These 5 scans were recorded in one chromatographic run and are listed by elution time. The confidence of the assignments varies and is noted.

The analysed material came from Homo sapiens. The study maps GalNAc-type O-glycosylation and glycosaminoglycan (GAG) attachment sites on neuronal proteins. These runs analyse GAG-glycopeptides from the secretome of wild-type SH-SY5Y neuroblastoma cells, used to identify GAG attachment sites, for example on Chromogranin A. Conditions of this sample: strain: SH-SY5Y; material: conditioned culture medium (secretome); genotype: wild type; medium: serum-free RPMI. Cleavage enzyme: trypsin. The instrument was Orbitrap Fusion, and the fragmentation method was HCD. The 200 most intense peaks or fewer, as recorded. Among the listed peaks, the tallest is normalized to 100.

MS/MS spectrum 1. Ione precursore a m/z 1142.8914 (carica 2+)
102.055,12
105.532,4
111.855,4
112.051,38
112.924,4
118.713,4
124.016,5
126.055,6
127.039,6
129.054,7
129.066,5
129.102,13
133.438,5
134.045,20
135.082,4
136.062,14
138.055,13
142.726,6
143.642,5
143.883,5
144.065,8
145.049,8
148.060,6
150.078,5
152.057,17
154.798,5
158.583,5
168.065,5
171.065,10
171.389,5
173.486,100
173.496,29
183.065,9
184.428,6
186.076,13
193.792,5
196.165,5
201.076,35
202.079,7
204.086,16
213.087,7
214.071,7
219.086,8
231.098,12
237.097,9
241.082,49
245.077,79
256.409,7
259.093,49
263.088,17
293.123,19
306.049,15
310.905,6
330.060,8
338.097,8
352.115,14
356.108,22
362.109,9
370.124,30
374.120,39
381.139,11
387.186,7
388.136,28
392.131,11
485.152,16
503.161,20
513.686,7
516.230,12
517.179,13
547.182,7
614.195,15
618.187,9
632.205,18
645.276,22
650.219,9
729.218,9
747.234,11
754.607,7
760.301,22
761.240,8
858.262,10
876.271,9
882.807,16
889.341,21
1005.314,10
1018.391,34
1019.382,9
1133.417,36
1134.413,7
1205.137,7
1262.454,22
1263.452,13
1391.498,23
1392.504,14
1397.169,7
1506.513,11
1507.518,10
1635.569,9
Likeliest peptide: KEEEEDEEDEEDEEEEED [secure]
Peaks accounted for: immonium E = 102.055 | y1 = 134.045 | y2-H2O = 245.077 | y2 = 263.088 | EEE-H2O internal = 370.124 | y3-H2O = 374.120 | b3 = 387.186 | EEE internal = 388.136 | y3 = 392.131 | y4-H2O = 503.161 | b4 = 516.230 | EEEE internal = 517.179 | y5-H2O = 632.205 | b5 = 645.276 | y5 = 650.219 | b6 = 760.301 | y6-H2O = 761.240 | y7-H2O = 876.271 | b14^2 = 882.807 | b7 = 889.341 | y8-H2O = 1005.314 | b8 = 1018.391 | b9 = 1133.417 | b9+i = 1134.413 | b10 = 1262.454 | b10+i = 1263.452 | b11 = 1391.498 | b11+i = 1392.504 | b12 = 1506.513 | b12+i = 1507.518 | b13 = 1635.569

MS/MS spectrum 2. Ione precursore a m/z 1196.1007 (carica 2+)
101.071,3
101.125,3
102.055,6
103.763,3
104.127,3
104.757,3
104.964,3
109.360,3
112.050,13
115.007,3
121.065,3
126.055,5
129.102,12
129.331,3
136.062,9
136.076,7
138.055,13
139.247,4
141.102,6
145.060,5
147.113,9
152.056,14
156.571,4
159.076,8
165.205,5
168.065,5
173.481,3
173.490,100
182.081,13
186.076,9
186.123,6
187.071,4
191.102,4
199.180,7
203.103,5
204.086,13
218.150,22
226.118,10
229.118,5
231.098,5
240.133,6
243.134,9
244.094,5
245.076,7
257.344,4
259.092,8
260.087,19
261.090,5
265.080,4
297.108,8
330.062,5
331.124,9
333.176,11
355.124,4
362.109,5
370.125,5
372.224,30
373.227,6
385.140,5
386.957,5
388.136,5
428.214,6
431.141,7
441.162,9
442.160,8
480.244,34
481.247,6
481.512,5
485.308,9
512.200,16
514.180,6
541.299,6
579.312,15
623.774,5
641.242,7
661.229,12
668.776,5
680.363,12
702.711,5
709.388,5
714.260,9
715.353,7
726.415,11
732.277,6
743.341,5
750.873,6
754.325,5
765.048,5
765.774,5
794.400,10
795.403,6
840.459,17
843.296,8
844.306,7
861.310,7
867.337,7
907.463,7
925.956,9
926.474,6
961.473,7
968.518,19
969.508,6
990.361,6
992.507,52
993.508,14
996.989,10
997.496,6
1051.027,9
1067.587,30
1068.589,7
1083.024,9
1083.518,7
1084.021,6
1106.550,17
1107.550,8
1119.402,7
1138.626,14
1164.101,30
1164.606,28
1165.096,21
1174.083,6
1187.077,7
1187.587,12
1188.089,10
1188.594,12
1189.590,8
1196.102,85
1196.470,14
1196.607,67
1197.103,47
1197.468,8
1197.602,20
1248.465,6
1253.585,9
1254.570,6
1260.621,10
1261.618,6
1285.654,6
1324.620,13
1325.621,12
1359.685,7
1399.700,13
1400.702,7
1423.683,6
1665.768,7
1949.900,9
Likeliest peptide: LIGDAAK(cam)NQVAM(ox)NPTNTVFDAK [favoured]
Peaks accounted for: immonium Q = 101.071 | y1-H2O = 129.102 | y1 = 147.113 | a2 = 199.180 | y2 = 218.150 | GDA internal = 244.094 | y3 = 333.176 | y4 = 480.244 | y4+i = 481.247 | b6 = 541.299 | y5 = 579.312 | y6 = 680.363 | b7-NH3 = 709.388 | b7 = 726.415 | y7 = 794.400 | y7+i = 795.403 | b8 = 840.459 | y16^2 = 925.956 | y17^2 = 961.473 | b9 = 968.518 | y9 = 992.507 | y9+i = 993.508 | y18^2 = 996.989 | y18^2+i = 997.496 | b10 = 1067.587 | b10+i = 1068.589 | y20^2 = 1083.024 | y20^2+i = 1083.518 | y20^2+2i = 1084.021 | y10 = 1106.550 | y10+i = 1107.550 | b11 = 1138.626 | parent-CH4SO^2 = 1164.101 | parent-CH4SO^2+i = 1164.606 | parent-NH3^2 = 1187.587 | parent-NH3^2+i = 1188.089 | parent-NH3^2+2i = 1188.594 | y11-CH4SO = 1189.590 | parent^2 = 1196.102 | parent^2+i = 1196.607 | parent^2+2i = 1197.103 | parent^2+3i = 1197.602 | y11 = 1253.585 | y12-CH4SO = 1260.621 | y12-CH4SO+i = 1261.618 | b12 = 1285.654 | y12 = 1324.620 | y12+i = 1325.621 | y13-CH4SO = 1359.685 | b13 = 1399.700 | b13+i = 1400.702 | y13 = 1423.683 | y15 = 1665.768

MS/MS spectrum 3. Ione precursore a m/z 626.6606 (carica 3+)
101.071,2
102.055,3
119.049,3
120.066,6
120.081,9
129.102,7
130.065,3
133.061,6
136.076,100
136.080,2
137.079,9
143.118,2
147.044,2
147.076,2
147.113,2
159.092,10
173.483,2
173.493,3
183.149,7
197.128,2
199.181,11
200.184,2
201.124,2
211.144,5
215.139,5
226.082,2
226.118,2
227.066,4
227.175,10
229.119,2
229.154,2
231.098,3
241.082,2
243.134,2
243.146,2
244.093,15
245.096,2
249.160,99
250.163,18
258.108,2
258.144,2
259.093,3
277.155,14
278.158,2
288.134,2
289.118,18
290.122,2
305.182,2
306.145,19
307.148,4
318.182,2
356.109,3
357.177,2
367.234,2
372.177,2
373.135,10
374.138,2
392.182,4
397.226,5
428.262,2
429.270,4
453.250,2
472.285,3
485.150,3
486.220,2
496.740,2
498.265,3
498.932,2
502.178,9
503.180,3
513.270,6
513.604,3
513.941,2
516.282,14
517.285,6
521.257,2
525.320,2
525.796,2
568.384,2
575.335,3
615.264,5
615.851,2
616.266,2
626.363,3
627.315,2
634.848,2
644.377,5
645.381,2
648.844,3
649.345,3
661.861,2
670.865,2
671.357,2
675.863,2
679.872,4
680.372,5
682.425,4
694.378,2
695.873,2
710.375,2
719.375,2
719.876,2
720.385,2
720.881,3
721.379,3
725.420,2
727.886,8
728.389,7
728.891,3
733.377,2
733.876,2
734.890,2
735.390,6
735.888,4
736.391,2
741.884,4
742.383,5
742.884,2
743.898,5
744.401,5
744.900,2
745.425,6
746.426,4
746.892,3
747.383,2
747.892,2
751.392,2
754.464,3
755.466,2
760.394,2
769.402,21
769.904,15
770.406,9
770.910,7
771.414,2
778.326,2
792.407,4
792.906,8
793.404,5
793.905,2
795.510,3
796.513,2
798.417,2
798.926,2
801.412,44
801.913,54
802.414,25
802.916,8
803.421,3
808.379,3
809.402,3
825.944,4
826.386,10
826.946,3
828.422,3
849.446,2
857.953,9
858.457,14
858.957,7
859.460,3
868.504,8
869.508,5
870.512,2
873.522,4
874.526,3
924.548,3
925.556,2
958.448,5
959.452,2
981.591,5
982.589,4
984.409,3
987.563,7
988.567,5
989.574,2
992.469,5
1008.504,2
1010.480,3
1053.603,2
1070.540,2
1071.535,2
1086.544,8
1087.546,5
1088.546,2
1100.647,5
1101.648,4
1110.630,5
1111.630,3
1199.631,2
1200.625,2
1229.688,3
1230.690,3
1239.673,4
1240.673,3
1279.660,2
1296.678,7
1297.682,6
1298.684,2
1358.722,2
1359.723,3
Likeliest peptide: YIDQEELNKTKPIWT [secure]
Peaks accounted for: immonium Q = 101.071 | y1-H2O = 102.055 | y1 = 120.066 | immonium Y = 136.076 | immonium Y+i = 137.079 | immonium W = 159.092 | PI-CO internal = 183.149 | ID-CO internal = 201.124 | PI internal = 211.144 | EL-CO internal = 215.139 | ID internal = 229.119 | EE-CO internal = 231.098 | EE-H2O internal = 241.082 | EL internal = 243.134 | NK internal = 243.146 | DQ internal = 244.093 | DQ internal+i = 245.096 | a2 = 249.160 | a2+i = 250.163 | QE internal = 258.108 | EE internal = 259.093 | b2 = 277.155 | b2+i = 278.158 | y2-H2O = 288.134 | y2 = 306.145 | y2+i = 307.148 | IDQ internal = 357.177 | EEL internal = 372.177 | DQE internal = 373.135 | DQE internal+i = 374.138 | b3 = 392.182 | PIW internal = 397.226 | y7-H2O^2 = 428.262 | NKTK internal = 472.285 | IDQE internal = 486.220 | DQEE internal = 502.178 | DQEE internal+i = 503.180 | y4 = 516.282 | y4+i = 517.285 | KPIW internal = 525.320 | y5 = 644.377 | y5+i = 645.381 | y11-H2O^2 = 670.865 | y11-NH3^2 = 671.357 | y11^2 = 679.872 | y11^2+i = 680.372 | y12-H2O^2 = 734.890 | y12-NH3^2 = 735.390 | y12-NH3^2+i = 735.888 | y12-NH3^2+2i = 736.391 | y12^2 = 743.898 | y12^2+i = 744.401 | y12^2+2i = 744.900 | y6 = 745.425 | y6+i = 746.426 | b6 = 778.326 | y13-H2O^2 = 792.407 | y13-NH3^2 = 792.906 | y13-NH3^2+i = 793.404 | y13-NH3^2+2i = 793.905 | y13^2 = 801.412 | y13^2+i = 801.913 | y13^2+2i = 802.414 | y13^2+3i = 802.916 | y14-NH3^2 = 849.446 | y14^2 = 857.953 | y14^2+i = 858.457 | y14^2+2i = 858.957 | y14^2+3i = 859.460 | y7 = 873.522 | y7+i = 874.526 | y8 = 987.563 | y8+i = 988.567 | y8+2i = 989.574 | y9 = 1100.647 | y9+i = 1101.648 | y10 = 1229.688 | y10+i = 1230.690 | y11 = 1358.722 | y11+i = 1359.723

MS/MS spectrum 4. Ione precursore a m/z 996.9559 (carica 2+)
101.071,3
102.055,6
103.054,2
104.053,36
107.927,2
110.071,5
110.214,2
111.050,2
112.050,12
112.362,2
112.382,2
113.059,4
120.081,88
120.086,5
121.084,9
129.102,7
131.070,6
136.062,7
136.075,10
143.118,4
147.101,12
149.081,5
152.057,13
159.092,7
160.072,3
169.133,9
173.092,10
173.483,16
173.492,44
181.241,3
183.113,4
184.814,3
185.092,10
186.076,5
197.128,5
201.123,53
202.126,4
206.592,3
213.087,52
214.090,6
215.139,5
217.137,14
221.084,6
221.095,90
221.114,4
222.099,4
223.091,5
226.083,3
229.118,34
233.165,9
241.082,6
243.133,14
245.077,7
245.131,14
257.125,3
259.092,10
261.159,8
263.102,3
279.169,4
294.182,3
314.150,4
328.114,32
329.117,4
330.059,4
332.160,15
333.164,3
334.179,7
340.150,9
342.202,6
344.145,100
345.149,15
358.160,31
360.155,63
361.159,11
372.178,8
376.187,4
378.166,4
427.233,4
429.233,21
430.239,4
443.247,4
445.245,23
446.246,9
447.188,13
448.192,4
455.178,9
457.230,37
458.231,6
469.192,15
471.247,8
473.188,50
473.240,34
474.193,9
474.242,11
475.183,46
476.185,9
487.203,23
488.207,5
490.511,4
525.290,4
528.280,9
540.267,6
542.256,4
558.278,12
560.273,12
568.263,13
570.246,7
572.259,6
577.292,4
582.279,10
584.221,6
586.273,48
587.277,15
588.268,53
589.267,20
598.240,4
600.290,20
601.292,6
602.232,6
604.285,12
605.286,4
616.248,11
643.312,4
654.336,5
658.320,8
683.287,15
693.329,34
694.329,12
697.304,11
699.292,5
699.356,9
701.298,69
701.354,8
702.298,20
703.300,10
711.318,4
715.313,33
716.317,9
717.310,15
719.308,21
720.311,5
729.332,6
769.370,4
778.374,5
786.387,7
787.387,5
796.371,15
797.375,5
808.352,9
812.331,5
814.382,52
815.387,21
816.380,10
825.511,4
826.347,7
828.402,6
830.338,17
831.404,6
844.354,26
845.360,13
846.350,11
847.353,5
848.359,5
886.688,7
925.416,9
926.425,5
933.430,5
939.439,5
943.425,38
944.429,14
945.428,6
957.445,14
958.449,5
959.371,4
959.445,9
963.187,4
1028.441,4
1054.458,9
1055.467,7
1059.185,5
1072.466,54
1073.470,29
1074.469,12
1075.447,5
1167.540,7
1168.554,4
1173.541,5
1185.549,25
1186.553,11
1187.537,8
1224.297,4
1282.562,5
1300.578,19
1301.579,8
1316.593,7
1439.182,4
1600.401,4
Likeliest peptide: DIDIEDLEELDPDFIMA [secure]
Peaks accounted for: immonium E = 102.055 | immonium M = 104.053 | immonium F = 120.081 | immonium F+i = 121.084 | DP-CO internal = 185.092 | a2 = 201.123 | a2+i = 202.126 | DP internal = 213.087 | DP internal+i = 214.090 | IE-CO internal = 215.139 | IM-CO internal = 217.137 | y2 = 221.095 | y2+i = 222.099 | b2 = 229.118 | FI-CO internal = 233.165 | EE-H2O internal = 241.082 | IE internal = 243.133 | ED internal = 245.077 | IM internal = 245.131 | EE internal = 259.092 | FI internal = 261.159 | DF internal = 263.102 | DPD internal = 328.114 | DPD internal+i = 329.117 | y3 = 334.179 | DIE-H2O internal = 340.150 | IDI internal = 342.202 | b3 = 344.145 | b3+i = 345.149 | DIE internal = 358.160 | PDF internal = 360.155 | PDF internal+i = 361.159 | LEE internal = 372.178 | DFI internal = 376.187 | a4 = 429.233 | a4+i = 430.239 | b4 = 457.230 | b4+i = 458.231 | IDIE internal = 471.247 | DIED internal = 473.188 | PDFI internal = 473.240 | DIED internal+i = 474.193 | PDFI internal+i = 474.242 | DPDF internal = 475.183 | DPDF internal+i = 476.185 | EDLE internal = 487.203 | EDLE internal+i = 488.207 | a5 = 558.278 | b5-H2O = 568.263 | b5 = 586.273 | b5+i = 587.277 | b6-H2O = 683.287 | y6 = 693.329 | y6+i = 694.329 | b6 = 701.298 | b6+i = 702.298 | b6+2i = 703.300 | a7 = 786.387 | a7+i = 787.387 | b7-H2O = 796.371 | b7-H2O+i = 797.375 | y7 = 808.352 | b7 = 814.382 | b7+i = 815.387 | b8-H2O = 925.416 | b8-H2O+i = 926.425 | b8 = 943.425 | b8+i = 944.429 | b8+2i = 945.428 | b9-H2O = 1054.458 | b9-H2O+i = 1055.467 | b9 = 1072.466 | b9+i = 1073.470 | b9+2i = 1074.469 | b10-H2O = 1167.540 | b10 = 1185.549 | b10+i = 1186.553 | b11-H2O = 1282.562 | b11 = 1300.578 | b11+i = 1301.579

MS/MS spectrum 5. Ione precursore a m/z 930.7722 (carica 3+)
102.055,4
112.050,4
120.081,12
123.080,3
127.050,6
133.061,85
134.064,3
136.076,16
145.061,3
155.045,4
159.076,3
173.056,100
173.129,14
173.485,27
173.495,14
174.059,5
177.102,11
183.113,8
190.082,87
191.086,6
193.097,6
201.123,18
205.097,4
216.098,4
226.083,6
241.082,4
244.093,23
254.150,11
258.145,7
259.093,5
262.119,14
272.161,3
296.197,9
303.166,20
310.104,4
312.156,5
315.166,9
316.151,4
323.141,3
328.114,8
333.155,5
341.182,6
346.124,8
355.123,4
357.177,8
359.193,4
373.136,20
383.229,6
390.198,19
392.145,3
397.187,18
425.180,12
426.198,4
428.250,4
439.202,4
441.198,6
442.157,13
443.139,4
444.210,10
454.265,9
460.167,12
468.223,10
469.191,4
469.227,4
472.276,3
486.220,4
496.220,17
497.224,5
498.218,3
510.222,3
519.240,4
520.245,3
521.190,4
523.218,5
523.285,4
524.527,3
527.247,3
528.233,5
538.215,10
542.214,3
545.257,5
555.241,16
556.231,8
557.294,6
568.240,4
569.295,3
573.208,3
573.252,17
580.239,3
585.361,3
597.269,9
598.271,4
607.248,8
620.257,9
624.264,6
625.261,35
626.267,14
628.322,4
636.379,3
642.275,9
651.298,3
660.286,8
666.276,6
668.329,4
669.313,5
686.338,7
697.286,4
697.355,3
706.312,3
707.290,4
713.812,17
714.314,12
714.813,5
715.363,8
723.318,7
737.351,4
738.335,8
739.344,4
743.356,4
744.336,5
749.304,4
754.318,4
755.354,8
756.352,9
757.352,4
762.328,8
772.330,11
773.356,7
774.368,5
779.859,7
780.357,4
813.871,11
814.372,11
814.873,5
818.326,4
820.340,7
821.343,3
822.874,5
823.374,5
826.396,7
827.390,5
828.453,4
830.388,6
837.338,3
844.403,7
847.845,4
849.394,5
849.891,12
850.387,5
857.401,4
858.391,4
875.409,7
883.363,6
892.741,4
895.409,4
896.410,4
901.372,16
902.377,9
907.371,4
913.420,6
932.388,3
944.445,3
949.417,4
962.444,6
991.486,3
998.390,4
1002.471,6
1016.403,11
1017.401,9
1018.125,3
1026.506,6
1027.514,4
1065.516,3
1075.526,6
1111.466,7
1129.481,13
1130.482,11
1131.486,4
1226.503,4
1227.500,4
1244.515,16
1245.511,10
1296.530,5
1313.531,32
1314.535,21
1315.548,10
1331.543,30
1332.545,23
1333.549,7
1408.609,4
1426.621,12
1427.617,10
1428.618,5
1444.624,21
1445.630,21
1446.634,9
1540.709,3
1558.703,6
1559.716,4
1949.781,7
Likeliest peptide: GFGYAEFEDLDSLLSALSLNEESLGN [secure]
Peaks accounted for: immonium E = 102.055 | immonium F = 120.081 | y1 = 133.061 | y1+i = 134.064 | immonium Y = 136.076 | SA internal = 159.076 | y2-NH3 = 173.056 | SL-CO internal = 173.129 | a2 = 177.102 | SL-H2O internal = 183.113 | y2 = 190.082 | y2+i = 191.086 | SL internal = 201.123 | b2 = 205.097 | NE-CO internal = 216.098 | NE-H2O internal = 226.083 | EE-H2O internal = 241.082 | NE internal = 244.093 | LSA-H2O internal = 254.150 | SLG internal = 258.145 | EE internal = 259.093 | b3 = 262.119 | LSA internal = 272.161 | y3 = 303.166 | SLN internal = 315.166 | LDS internal = 316.151 | EES-H2O internal = 328.114 | EES internal = 346.124 | NEE-H2O internal = 355.123 | LNE internal = 357.177 | SALS internal = 359.193 | NEE internal = 373.136 | y4 = 390.198 | FED internal = 392.145 | a4 = 397.187 | b4 = 425.180 | LSLN internal = 428.250 | SLNE internal = 444.210 | NEES internal = 460.167 | a5 = 468.223 | a5+i = 469.227 | LNEE internal = 486.220 | b5 = 496.220 | b5+i = 497.224 | y5 = 519.240 | EFED internal = 521.190 | a6 = 597.269 | a6+i = 598.271 | b6-H2O = 607.248 | b6 = 625.261 | b6+i = 626.267 | a7 = 744.336 | b7-H2O = 754.318 | y7 = 762.328 | b7 = 772.330 | y8-H2O = 857.401 | y8-NH3 = 858.391 | y8 = 875.409 | b8-H2O = 883.363 | b8 = 901.372 | b8+i = 902.377 | y9 = 962.444 | b9-H2O = 998.390 | b9 = 1016.403 | b9+i = 1017.401 | y10 = 1075.526 | b10-H2O = 1111.466 | b10 = 1129.481 | b10+i = 1130.482 | b10+2i = 1131.486 | b11-H2O = 1226.503 | b11-H2O+i = 1227.500 | b11 = 1244.515 | b11+i = 1245.511 | b12-H2O = 1313.531 | b12-H2O+i = 1314.535 | b12-H2O+2i = 1315.548 | b12 = 1331.543 | b12+i = 1332.545 | b12+2i = 1333.549 | b13-H2O = 1426.621 | b13-H2O+i = 1427.617 | b13-H2O+2i = 1428.618 | b13 = 1444.624 | b13+i = 1445.630 | b13+2i = 1446.634